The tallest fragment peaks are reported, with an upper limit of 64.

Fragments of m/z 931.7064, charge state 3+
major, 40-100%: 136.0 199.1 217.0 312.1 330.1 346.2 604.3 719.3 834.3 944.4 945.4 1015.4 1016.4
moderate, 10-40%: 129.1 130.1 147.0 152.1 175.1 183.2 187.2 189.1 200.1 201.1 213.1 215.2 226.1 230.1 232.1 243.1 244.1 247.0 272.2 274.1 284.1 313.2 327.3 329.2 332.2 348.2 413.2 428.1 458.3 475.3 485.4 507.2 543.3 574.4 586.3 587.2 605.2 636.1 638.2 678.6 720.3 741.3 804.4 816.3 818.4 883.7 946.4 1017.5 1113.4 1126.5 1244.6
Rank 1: no reliable match
Observed mass: 2792.097 Da

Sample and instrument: The sample originates from Mus musculus. The instrument in this experiment was Orbitrap Fusion Lumos. Fragment masses are of low resolution, good to about 0.5 m/z.